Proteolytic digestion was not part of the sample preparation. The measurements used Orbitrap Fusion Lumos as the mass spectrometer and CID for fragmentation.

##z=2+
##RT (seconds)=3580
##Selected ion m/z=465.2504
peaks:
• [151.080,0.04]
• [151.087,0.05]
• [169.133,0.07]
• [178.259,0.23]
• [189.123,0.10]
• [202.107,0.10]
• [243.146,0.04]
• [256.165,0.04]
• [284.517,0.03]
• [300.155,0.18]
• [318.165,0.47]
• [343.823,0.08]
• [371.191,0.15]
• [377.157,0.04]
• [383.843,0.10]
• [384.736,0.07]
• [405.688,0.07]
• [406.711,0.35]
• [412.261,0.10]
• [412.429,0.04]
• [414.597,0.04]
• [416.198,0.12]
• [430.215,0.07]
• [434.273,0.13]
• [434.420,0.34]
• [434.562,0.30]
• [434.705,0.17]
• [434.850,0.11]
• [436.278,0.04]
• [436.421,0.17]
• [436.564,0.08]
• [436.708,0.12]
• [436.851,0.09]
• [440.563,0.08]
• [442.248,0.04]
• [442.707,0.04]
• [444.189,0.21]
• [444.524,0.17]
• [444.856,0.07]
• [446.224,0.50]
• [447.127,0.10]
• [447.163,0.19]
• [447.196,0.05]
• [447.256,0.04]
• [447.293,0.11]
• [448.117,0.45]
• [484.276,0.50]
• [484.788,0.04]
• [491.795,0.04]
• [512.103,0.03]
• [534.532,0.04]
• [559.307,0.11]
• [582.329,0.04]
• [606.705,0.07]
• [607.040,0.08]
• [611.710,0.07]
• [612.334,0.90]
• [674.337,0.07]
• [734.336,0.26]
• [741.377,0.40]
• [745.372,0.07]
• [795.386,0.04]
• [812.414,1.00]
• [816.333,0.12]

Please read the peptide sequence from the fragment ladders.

Converting the precursor at m/z 465.2504 (2+) to neutral mass gives 928.486 Da.

Stepping through the y ions from the C-terminus, beginning from water plus a proton (19.018):
y2 189.123: +170.105 = a gap (could be A + V, or G + L/I, in either order)
y3 318.165: +129.042 = E
y4 446.224: +128.059 = Q
y5 559.307: +113.083 = L/I
y6 674.337: +115.030 = D
y7 745.372: +71.035 = A
MH+ exceeds the last y ion by 184.12, corresponding to a gap (could be A + L/I, in either order)

b series from the N-terminal end, starting value H+ (1.007):
b? 256.165: +255.158 = a gap (could be R + V, in either order)
b? 371.191: +115.026 = D
b? 484.276: +113.085 = L/I
b? 612.334: +128.058 = Q
b? 741.377: +129.043 = E
b? 812.414: +71.037 = A
Taking water and the last b ion from MH+ leaves 99.07 = V

Sequence with mass gaps: <184.12>ADLQEAV. Mass does not tell L from I, so L stands for either.

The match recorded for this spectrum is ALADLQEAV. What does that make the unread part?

184.12: AL, 184.121 by calculation
Its calculated mass is 928.487 Da, and the precursor gives 928.486.

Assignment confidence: 0.99
Matched peaks: y(2)+ = 189.12 | b(3)+ = 256.17 | y(3)-H2O+ = 300.16 | y(3)+ = 318.17 | b(4)+ = 371.19 | y(4)+ = 446.22 | b(5)+ = 484.28 | y(5)+ = 559.31 | b(6)+ = 612.33 | y(6)+ = 674.34 | b(7)+ = 741.38 | y(7)+ = 745.37 | b(8)-NH3+ = 795.39 | b(8)+ = 812.41